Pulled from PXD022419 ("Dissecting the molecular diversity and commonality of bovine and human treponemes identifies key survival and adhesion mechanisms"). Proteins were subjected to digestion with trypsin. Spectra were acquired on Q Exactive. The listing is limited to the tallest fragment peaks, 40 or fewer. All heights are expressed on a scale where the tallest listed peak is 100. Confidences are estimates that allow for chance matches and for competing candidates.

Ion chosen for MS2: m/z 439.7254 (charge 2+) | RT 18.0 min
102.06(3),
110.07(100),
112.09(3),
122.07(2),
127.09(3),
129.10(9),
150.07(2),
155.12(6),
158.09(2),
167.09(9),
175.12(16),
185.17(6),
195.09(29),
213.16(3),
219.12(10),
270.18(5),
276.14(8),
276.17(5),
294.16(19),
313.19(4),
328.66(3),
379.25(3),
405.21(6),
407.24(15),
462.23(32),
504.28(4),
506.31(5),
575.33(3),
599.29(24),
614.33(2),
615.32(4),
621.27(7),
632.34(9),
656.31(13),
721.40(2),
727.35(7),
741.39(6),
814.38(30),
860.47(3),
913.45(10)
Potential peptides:
  M[Oxidation]VQVETR, high
Monoisotopic mass: 877.4328 Da
Precursor error: +4.0 ppm
Intensity explained: 15%
Bonds covered: 5 of 6
Precursor neutral mass: 877.436 Da
Identified fragments:
ion	m/z
y(1)+	175.12
y(2)+	276.17
y(3)+	405.21
y(4)+	504.28
y(5)+	632.34
y(1)-NH3+	158.09
y(5)-H2O+	614.33
y(5)-NH3+	615.32
a(2)+	219.12
imm(E)	102.06
imm(R-NH3)	112.09
Looks chimeric with: HGVLVSAGHGTER [z=3] - b(2)+ 195.09, b(3)+ 294.16, b(4)+ 407.24, y(4)+ 462.23, b(5)+ 506.31, y(5)+ 599.29, y(6)+ 656.31, b(8)+ 721.40, y(7)+ 727.35, y(8)+ 814.38, y(9)+ 913.45